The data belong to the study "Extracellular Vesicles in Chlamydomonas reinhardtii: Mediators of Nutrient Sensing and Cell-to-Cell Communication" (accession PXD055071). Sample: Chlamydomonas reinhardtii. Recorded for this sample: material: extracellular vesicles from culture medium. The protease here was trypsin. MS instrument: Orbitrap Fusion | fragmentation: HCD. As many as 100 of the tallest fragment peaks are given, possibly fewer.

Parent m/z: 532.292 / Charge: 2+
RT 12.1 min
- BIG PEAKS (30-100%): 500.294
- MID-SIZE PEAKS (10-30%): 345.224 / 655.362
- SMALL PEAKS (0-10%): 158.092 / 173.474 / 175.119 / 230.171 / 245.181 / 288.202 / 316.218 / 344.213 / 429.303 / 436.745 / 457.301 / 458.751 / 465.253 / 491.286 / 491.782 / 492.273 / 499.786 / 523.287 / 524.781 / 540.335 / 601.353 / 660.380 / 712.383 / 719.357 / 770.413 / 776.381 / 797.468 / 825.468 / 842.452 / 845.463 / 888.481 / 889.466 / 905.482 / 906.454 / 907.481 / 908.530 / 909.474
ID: (tmt)-NLM(ox)DGLR, 0.99
Calculated mass: 1062.5695 Da
Explained intensity: 74%
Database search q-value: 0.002
Protein's organism: Chlamydomonas reinhardtii
Measured neutral mass: 1062.569 Da
Order not fixed by the main ion series: M3-D4
Fragment assignments:
158.092	y1-NH3
175.119	y1
230.171	intact tag
288.202	y2
316.218	a1
344.213	b1
345.224	y3
429.303	a2
457.301	b2
500.294	prec-CH4SO^2
523.287	prec-H2O^2
540.335	b3-CH4SO
655.362	b4-CH4SO
712.383	b5-CH4SO
719.357	b4
776.381	b5
825.468	b6-CH4SO
889.466	b6